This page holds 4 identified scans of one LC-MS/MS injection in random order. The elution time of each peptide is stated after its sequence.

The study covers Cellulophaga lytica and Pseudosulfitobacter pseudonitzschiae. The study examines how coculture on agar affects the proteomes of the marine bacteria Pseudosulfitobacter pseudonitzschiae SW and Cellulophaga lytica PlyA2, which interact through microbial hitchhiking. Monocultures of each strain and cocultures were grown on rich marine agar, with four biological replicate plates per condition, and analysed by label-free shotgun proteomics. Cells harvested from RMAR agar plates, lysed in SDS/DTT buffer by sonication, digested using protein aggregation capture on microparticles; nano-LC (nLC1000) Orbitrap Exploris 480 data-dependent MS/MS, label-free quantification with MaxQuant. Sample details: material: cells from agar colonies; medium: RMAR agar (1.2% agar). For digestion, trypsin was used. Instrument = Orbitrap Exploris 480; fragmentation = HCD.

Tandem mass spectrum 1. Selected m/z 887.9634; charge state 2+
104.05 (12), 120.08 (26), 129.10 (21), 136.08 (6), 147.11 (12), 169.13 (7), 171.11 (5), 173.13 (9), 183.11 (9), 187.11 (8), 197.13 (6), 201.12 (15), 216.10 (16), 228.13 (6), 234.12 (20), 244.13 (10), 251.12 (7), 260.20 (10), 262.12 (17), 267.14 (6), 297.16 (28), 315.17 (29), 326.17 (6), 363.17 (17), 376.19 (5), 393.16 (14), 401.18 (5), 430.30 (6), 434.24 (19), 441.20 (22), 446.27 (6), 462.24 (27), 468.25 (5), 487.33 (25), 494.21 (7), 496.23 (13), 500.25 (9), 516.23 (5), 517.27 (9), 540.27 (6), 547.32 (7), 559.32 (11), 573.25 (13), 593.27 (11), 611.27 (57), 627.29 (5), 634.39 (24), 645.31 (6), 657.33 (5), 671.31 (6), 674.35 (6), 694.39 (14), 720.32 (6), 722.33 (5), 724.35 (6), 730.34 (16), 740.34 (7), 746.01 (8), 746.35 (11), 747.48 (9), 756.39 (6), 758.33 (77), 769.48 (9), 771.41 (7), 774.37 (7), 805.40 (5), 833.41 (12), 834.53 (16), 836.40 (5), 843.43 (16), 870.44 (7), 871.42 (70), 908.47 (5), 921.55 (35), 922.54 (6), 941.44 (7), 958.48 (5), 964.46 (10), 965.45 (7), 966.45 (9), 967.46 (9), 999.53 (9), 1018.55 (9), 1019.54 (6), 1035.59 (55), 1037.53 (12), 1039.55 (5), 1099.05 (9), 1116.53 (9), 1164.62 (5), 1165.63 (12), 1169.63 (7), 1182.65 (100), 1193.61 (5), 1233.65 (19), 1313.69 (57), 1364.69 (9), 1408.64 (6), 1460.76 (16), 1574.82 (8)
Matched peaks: 1182.65 -> y11, 1313.69 -> y12, 1035.59 -> y10, 921.55 -> y9, 315.17 -> b3, 297.16 -> b3-H2O, 462.24 -> b4, 120.08 -> Imm-F, 487.33 -> y5, 634.39 -> y6, 129.10 -> y1-H2O, 434.24 -> a4, 262.12 -> internal-FGG, 363.17 -> internal-TNF, 1460.76 -> y13, 201.12 -> b2, 393.16 -> internal-NFM, 104.05 -> Imm-M, 147.11 -> y1, 1165.63 -> y11-NH3, 593.27 -> b5, 260.20 -> y2, 747.48 -> y7, 183.11 -> b2-H2O, 173.13 -> a2, 1018.55 -> y10-NH3, 1574.82 -> y14, 740.34 -> b6, 494.21 -> internal-TNFM, 430.30 -> y4, 228.13 -> internal-GGI, 722.33 -> b6-H2O
Peptide call: VTNFMFNSSLFGGIIK
Confidence: very strong
Elution time: 49.2 minutes

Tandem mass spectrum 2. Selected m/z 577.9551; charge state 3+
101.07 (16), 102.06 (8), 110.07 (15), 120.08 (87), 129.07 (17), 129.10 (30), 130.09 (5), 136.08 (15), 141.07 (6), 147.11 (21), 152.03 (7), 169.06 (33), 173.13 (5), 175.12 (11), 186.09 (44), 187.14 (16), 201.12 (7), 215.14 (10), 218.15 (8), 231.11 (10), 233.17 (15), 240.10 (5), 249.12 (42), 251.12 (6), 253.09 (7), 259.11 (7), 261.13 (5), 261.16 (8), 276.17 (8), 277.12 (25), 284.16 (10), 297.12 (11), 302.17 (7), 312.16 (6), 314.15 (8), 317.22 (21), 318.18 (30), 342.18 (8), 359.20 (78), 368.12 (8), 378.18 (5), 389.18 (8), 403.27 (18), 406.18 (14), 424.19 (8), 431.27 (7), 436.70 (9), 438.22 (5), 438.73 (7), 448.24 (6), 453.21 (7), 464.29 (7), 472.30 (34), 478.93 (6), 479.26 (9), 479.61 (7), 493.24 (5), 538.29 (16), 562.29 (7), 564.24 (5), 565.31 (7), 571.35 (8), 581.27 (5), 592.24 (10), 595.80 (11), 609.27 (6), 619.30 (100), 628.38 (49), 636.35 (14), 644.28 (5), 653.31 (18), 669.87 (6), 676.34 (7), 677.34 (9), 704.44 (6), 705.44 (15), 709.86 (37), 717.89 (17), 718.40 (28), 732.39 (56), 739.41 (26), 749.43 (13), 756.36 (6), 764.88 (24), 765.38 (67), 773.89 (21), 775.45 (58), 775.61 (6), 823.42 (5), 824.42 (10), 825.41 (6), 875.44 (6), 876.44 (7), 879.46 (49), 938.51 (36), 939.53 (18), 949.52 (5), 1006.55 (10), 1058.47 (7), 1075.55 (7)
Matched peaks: 120.08 -> Imm-F, 359.20 -> y3, 765.38 -> y13-NH3(2+), 775.45 -> y7, 628.38 -> y6, 186.09 -> b2, 709.86 -> y12(2+), 938.51 -> y8, 472.30 -> y4, 169.06 -> b2-NH3, 764.88 -> y13-H2O(2+), 773.89 -> y13(2+), 653.31 -> y11(2+), 538.29 -> y9(2+), 101.07 -> Imm-Q, 110.07 -> Imm-H, 136.08 -> Imm-Y, 175.12 -> y1, 595.80 -> y10(2+), 297.12 -> b3-NH3, 342.18 -> y3-NH3, 368.12 -> internal-DDH, 314.15 -> b3, 571.35 -> y5, 1075.55 -> y9, 253.09 -> internal-DH
Peptide call: GQQLDDHYFGVIPSR
Confidence: very strong
Elution time: 29.0 minutes

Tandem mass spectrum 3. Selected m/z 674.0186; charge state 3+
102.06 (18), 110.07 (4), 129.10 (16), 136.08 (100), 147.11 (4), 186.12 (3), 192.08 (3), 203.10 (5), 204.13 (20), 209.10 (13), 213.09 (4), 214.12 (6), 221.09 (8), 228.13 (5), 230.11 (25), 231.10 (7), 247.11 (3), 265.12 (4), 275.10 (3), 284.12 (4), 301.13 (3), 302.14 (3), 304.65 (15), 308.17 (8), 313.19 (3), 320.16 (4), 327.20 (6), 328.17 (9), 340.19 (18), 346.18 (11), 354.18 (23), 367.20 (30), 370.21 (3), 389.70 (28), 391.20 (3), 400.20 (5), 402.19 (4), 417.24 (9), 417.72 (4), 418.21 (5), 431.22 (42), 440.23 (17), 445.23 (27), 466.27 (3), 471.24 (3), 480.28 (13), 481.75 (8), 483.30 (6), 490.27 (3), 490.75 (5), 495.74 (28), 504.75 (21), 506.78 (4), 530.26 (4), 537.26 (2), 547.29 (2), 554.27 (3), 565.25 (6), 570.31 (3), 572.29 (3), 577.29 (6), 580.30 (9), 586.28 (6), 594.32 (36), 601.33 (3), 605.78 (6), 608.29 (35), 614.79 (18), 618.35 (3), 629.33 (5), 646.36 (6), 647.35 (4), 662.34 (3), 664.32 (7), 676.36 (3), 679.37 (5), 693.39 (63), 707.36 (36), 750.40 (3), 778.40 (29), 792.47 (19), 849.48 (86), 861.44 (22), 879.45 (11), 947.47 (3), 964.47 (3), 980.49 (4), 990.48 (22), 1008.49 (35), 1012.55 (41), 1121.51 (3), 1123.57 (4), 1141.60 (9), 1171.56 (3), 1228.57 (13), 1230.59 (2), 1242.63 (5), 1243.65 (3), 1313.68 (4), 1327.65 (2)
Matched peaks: 136.08 -> Imm-Y, 849.48 -> y8, 693.39 -> y6, 431.22 -> b8-H2O(2+), 1012.55 -> y9, 707.36 -> b6, 594.32 -> y5, 608.29 -> b5, 1008.49 -> b9, 367.20 -> y3, 778.40 -> b7, 495.74 -> b9-H2O(2+), 389.70 -> b7(2+), 445.23 -> b4, 354.18 -> b6(2+), 990.48 -> b9-H2O, 861.44 -> b8-H2O, 504.75 -> b9(2+), 204.13 -> y2, 792.47 -> y7, 614.79 -> b11(2+), 102.06 -> Imm-E, 440.23 -> b8(2+), 129.10 -> y1-H2O, 304.65 -> b5(2+), 480.28 -> y4, 1228.57 -> b11, 209.10 -> b2, 879.45 -> b8, 1141.60 -> y10, 580.30 -> a5, 221.09 -> internal-YG, 308.17 -> b3, 664.32 -> b12(2+), 231.10 -> internal-TE, 327.20 -> internal-VNL, 577.29 -> y5-NH3, 214.12 -> internal-VN, 586.28 -> b10(2+), 605.78 -> b11-H2O(2+), 400.20 -> internal-VHY, 679.37 -> a6, 203.10 -> internal-TE-CO, 1242.63 -> y11, 228.13 -> internal-NL, 980.49 -> a9, 147.11 -> y1, 320.16 -> internal-YGV, 110.07 -> Imm-H, 213.09 -> internal-TE-H2O, 506.78 -> y9(2+), 1313.68 -> y12, 284.12 -> internal-ATE-H2O, 1171.56 -> b10, 471.24 -> internal-HYVA, 391.20 -> internal-NLY, 186.12 -> y2-H2O, 750.40 -> a7, 313.19 -> internal-VVN, 490.27 -> internal-VNLY, 302.14 -> internal-ATE, 301.13 -> internal-HY, 370.21 -> internal-GVVN, 1327.65 -> b12, 537.26 -> internal-HVHY
Peptide call: AHVHYVATEYGVVNLYGK
Confidence: very strong
Elution time: 26.3 minutes

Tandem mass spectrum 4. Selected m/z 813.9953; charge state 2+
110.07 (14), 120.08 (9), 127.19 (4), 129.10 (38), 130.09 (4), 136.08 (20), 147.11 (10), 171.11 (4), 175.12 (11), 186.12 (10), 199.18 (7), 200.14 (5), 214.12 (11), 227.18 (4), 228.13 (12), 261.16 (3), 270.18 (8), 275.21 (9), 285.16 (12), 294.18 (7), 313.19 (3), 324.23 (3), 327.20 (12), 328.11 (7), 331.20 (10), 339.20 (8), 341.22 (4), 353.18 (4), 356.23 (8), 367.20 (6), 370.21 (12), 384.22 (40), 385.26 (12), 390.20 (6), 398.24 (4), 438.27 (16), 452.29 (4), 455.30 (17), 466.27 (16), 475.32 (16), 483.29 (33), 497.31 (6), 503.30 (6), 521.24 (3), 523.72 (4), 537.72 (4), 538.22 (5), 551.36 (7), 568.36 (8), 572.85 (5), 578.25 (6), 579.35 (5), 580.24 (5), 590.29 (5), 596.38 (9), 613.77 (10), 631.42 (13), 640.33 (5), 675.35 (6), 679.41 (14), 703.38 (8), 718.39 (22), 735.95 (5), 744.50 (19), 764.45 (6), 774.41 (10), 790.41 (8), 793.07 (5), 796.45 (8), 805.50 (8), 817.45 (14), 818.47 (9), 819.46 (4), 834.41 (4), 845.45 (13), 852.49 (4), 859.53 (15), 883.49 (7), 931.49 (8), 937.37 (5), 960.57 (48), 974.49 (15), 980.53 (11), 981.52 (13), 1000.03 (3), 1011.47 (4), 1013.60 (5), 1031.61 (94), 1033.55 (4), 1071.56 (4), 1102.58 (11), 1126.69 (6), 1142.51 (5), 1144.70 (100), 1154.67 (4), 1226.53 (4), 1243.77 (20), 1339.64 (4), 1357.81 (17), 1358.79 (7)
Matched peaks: 1144.70 -> y11, 1031.61 -> y10, 960.57 -> y9, 384.22 -> b4, 129.10 -> a2, 483.29 -> b5, 1243.77 -> y12, 744.50 -> y7, 455.30 -> a5, 1357.81 -> y13, 475.32 -> y4, 466.27 -> b5-NH3, 859.53 -> y8, 679.41 -> y13(2+), 285.16 -> internal-GIN, 327.20 -> internal-INV, 228.13 -> internal-IN, 214.12 -> internal-NV, 147.11 -> y1, 186.12 -> internal-NV-CO, 275.21 -> y2, 596.38 -> b6, 270.18 -> b3, 356.23 -> a4, 883.49 -> b9, 1126.69 -> y11-H2O, 367.20 -> b4-NH3, 764.45 -> y15(2+), 572.85 -> y11(2+), 200.14 -> internal-IN-CO, 1013.60 -> y10-H2O, 735.95 -> y14(2+), 579.35 -> b6-NH3, 398.24 -> internal-NVLA, 130.09 -> y1-NH3, 171.11 -> internal-GI
Peptide call: VGINVLATDIGVTVKK
Confidence: very strong
Elution time: 32.7 minutes